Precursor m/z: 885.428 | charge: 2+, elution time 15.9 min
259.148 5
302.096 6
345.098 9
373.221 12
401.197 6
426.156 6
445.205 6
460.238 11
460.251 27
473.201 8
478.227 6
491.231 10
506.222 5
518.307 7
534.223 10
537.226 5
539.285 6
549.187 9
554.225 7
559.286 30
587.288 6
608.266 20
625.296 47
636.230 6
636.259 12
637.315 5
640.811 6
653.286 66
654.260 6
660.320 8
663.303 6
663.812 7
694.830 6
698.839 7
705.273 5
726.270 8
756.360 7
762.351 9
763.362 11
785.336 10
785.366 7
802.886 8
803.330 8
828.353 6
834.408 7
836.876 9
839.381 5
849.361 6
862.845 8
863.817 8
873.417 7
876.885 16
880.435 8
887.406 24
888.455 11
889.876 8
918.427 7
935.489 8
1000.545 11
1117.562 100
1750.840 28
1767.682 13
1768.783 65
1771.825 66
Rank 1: FVENYPSVM[Oxidation]NISPTR (prob. 0.90)
Modified residues: oxidation on M9; Chemical formula: C78H120N20O25S; Matched intensity: 39%; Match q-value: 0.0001; Precursor neutral mass: 1768.841 Da; Order taken from the database: F1-V2, E3-N4, P6-V8, M9-I11, P13-R15
Annotation:
259.148 5 n/a
302.096 6 n/a
345.098 9 n/a
373.221 12 y3+
401.197 6 n/a
426.156 6 n/a
445.205 6 n/a
460.238 11 n/a
460.251 27 y4+
473.201 8 b4-NH3+
478.227 6 n/a
491.231 10 n/a
506.222 5 VENY internal
518.307 7 n/a
534.223 10 n/a
537.226 5 n/a
539.285 6 n/a
549.187 9 n/a
554.225 7 n/a
559.286 30 y10++
587.288 6 n/a
608.266 20 n/a
625.296 47 a5+
636.230 6 n/a
636.259 12 b5-NH3+
637.315 5 n/a
640.811 6 y11++
653.286 66 b5+
654.260 6 n/a
660.320 8 n/a
663.303 6 n/a
663.812 7 n/a
694.830 6 n/a
698.839 7 n/a
705.273 5 n/a
726.270 8 n/a
756.360 7 n/a
762.351 9 y13++
763.362 11 n/a
785.336 10 n/a
785.366 7 n/a
802.886 8 y14-H2O++
803.330 8 n/a
828.353 6 n/a
834.408 7 y7+
836.876 9 n/a
839.381 5 n/a
849.361 6 n/a
862.845 8 n/a
863.817 8 n/a
873.417 7 n/a
876.885 16 n/a
880.435 8 n/a
887.406 24 n/a
888.455 11 n/a
889.876 8 n/a
918.427 7 b8-H2O+
935.489 8 n/a
1000.545 11 n/a
1117.562 100 y10+
1750.840 28 n/a
1767.682 13 n/a
1768.783 65 n/a
1771.825 66 n/a

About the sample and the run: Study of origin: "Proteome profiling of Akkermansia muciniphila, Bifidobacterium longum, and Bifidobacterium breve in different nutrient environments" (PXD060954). Sample origin: Akkermansia muciniphila ATCC BAA-835. The study asks how glycans shape growth and protein expression of Akkermansia muciniphila, Bifidobacterium breve and Bifidobacterium longum in monoculture and pairwise co-culture. Cultures were grown anaerobically for 24 h in BHI base medium alone or with glucose + N-acetylglucosamine, mucin or arabinoxylan, with three biological replicates each, and analysed by label-free proteomics. Conditions of this sample: strain: ATCC BAA-835; treatment: monoculture; medium: BHI base medium; material: cell pellet; time: 24 h. Proteins were cut into peptides with trypsin. Spectrometer: timsTOF Pro.